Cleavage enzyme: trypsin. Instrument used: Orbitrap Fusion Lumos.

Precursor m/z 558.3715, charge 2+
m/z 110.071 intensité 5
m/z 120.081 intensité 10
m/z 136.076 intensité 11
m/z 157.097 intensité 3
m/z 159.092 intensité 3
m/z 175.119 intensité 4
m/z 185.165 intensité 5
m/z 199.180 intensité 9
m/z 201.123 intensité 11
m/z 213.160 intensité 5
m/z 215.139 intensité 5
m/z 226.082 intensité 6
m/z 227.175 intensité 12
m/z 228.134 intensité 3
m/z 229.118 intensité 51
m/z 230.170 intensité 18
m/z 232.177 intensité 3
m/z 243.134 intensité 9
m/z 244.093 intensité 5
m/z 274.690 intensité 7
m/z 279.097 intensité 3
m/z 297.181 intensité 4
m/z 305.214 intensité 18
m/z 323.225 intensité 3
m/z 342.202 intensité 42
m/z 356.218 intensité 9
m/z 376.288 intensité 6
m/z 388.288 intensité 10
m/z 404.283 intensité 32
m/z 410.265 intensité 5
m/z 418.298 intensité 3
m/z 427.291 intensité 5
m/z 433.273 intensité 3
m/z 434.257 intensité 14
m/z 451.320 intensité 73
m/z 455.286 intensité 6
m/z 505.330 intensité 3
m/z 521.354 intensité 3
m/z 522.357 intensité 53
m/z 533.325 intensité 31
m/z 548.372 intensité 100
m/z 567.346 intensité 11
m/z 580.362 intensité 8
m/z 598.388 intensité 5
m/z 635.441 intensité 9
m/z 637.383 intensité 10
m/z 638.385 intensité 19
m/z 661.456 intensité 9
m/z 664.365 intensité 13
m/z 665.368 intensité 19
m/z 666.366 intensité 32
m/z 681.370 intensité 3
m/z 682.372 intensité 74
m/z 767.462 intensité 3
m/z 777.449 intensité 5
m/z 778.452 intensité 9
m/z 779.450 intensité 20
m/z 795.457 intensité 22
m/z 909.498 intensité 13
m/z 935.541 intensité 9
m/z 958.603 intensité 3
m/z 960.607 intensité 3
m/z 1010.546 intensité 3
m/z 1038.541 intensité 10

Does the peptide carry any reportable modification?
Yes. On the peptide: a TMTpro tag on K7.

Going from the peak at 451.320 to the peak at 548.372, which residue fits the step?
Peak-to-peak difference 97.052; matches proline (P), residue mass 97.053.

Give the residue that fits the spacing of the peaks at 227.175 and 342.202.
Here the gap is 115.027, a match for aspartate (D) with its residue mass of 115.027.

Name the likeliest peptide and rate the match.
1. IIDLLPK(tmtpro) (prob. 95%)

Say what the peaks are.
548.372  y2
451.320  y1
342.202  b3
305.214  cleaved tag
227.175  b2
661.456  y3
199.180  a2
455.286  b4
427.291  a4

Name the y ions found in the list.
y1, y2 and y3.

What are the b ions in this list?
b2, b3 and b4.

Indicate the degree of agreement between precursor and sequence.
Theoretical m/z 558.3716; mass error -0.2 ppm.